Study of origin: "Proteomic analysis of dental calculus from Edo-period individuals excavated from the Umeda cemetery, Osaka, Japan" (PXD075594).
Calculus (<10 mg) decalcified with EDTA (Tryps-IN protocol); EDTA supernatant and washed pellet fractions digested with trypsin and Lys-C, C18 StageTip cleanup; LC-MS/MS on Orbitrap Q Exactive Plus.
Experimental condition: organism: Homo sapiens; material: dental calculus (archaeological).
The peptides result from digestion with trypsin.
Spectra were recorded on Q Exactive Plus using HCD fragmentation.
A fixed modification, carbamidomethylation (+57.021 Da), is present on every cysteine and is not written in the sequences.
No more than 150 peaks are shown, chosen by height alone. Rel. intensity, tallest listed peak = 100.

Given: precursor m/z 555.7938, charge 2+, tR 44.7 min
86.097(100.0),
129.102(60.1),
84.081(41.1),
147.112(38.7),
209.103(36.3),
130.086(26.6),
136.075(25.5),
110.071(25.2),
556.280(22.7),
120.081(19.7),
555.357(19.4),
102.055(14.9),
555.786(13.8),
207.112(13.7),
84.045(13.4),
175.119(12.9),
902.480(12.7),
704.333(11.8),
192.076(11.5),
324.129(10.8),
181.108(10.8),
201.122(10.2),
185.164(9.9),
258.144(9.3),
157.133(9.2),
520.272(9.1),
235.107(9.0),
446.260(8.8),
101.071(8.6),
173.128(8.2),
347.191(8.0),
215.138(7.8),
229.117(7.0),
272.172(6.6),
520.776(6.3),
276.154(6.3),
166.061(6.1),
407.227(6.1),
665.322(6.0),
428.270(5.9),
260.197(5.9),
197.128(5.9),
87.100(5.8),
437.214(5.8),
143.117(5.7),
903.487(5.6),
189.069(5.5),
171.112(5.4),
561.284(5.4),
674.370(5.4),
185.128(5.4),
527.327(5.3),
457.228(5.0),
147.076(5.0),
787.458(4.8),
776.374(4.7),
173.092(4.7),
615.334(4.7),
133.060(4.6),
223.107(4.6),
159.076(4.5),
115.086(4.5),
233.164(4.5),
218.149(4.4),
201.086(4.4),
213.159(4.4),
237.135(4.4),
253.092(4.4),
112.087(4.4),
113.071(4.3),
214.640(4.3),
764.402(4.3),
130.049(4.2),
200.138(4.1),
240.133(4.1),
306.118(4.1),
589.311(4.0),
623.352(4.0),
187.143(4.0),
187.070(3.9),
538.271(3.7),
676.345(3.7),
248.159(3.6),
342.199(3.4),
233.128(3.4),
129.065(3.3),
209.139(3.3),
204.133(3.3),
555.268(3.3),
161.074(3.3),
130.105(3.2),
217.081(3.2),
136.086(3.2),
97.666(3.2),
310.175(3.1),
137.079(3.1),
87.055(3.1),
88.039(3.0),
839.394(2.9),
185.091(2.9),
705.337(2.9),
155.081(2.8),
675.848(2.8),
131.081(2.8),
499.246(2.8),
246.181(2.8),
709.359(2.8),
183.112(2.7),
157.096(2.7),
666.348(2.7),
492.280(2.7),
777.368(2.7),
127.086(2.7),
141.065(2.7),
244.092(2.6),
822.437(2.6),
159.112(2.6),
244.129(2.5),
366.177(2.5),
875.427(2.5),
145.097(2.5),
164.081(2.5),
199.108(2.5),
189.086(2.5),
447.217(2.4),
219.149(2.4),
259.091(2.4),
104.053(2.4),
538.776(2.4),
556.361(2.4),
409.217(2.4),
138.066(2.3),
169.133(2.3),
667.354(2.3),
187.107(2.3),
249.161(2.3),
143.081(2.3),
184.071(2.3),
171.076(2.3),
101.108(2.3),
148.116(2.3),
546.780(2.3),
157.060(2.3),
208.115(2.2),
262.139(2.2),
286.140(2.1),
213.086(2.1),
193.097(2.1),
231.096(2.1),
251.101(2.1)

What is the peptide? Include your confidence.
1) AHDIIDVAEK (very high, 99%)

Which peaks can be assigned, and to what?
[(86.097, "imm(L/I)"), (129.102, "y1-H2O"), (84.081, "imm(K-NH3)"), (147.112, "y1"), (209.103, "b2"), (130.086, "y1-NH3"), (110.071, "imm(H)"), (102.055, "imm(E)"), (84.045, "imm(E-H2O)"), (902.480, "y8"), (324.129, "b3"), (181.108, "a2"), (258.144, "y2-H2O"), (520.272, "y9++"), (446.260, "y4"), (347.191, "y3"), (520.776, "y9++ 13C"), (276.154, "y2"), (665.322, "b6"), (87.100, "imm(L/I) 13C"), (437.214, "b4"), (903.487, "y8 13C"), (561.284, "y5"), (674.370, "y6"), (457.228, "DIID internal"), (787.458, "y7"), (306.118, "b3-H2O"), (342.199, "DII internal"), (130.105, "y1-H2O 13C"), (88.039, "imm(D)"), (366.177, "HDI internal"), (409.217, "a4"), (101.108, "imm(K)"), (148.116, "y1 13C"), (546.780, "precursor-H2O++"), (286.140, "DVA internal")]